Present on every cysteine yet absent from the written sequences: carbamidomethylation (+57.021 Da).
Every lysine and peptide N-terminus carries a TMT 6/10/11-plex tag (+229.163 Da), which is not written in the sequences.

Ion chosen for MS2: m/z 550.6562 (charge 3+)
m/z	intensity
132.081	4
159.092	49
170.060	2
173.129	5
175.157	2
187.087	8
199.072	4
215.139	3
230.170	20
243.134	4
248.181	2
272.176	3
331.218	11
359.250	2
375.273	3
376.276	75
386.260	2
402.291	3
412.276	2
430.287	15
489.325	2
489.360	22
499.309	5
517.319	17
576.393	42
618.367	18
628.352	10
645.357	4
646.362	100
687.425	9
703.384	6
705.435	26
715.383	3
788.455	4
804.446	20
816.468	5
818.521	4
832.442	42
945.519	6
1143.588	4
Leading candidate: TVSEWLESIK (99%)
Elemental formula: C70[13C]8H126N14[15N]2O22
Precursor error: +1.6 ppm
Intensity explained: 90%
Bonds covered: 9 of 9
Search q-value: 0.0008
Protein match: Ephrin type-A receptor 2 (EPHA2, P29317)
Residues whose order the peaks leave open: none
Assigned peaks: 159.092 -> imm(W), 215.139 -> int LE-CO, 230.170 -> tag ion, 243.134 -> int LE, 331.218 -> b1, 359.250 -> y1-NH3, 376.276 -> y1, 402.291 -> a2, 412.276 -> b2-H2O, 430.287 -> b2, 489.325 -> a3, 489.360 -> y2, 499.309 -> b3-H2O, 517.319 -> b3, 576.393 -> y3, 618.367 -> a4, 628.352 -> b4-H2O, 646.362 -> b4, 687.425 -> y4-H2O, 705.435 -> y4, 804.446 -> a5, 818.521 -> y5, 832.442 -> b5, 945.519 -> b6, 1143.588 -> b8-H2O

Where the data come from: Species of origin: Homo sapiens. Sample details: material: lung tissue; clinical group: never-smoker lung adenocarcinoma without EGFR or ALK alteration; extract: tryptic peptides, high-pH reversed-phase fraction, global proteome; fraction: 14. Digestion: trypsin. Data were collected with HCD fragmentation on Q Exactive.